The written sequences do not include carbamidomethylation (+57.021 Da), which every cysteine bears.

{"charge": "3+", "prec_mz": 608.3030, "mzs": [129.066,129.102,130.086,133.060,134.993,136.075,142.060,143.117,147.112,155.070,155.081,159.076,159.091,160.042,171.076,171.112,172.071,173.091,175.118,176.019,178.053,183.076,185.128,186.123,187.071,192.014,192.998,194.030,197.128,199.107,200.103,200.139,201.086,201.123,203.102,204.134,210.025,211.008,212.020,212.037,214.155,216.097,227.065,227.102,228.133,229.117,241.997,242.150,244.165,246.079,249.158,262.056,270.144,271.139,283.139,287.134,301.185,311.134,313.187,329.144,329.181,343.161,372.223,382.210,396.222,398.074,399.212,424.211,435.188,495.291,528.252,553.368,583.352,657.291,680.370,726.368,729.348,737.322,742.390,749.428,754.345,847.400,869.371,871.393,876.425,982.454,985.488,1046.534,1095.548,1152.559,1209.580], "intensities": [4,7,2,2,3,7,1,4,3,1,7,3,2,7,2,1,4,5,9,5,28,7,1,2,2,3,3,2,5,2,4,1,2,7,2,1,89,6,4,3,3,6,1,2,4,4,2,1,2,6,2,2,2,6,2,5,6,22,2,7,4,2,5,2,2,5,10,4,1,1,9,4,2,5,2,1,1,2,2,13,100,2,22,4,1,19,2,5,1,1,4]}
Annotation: y1 +R (175.118) | y3 +SH (399.212) | y4 +E (528.252) | y5 +E (657.291) | y6 +P (754.345) | y7 +D (869.371) | y7(2+) (435.188) | y8 +I (982.454) | y9 +I (1095.548) | y10 +G (1152.559) | y11 +G (1209.580) | b2 +EA (201.086) | b3 +Q (329.144) | y6-NH3 (737.322) | b2-H2O (183.076) | b3-H2O (311.134) | a2 (173.091) | TGG internal (216.097) | GGI internal (228.133) | ATGG internal (287.134) | AQI internal (313.187) | TGGI internal (329.181)
Sequences that fit:
  EAQIATGGIIDPEESHR: 99%
Chemical formula: C76H123N23O29
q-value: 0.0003
Measured neutral mass: 1821.887 Da
Residues the ladder does not order: E1-A2, I4-T6, S15-H16

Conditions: The material is from Homo sapiens. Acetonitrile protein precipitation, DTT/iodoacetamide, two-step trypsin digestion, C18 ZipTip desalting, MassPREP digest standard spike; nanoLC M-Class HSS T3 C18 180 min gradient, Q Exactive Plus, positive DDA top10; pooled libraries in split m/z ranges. The sample: material: eccrine sweat; clinical group: healthy. For digestion, trypsin was used. Spectra were acquired on Q Exactive Plus. Where isotope peaks gave a fragment's charge, it was converted to its singly charged m/z.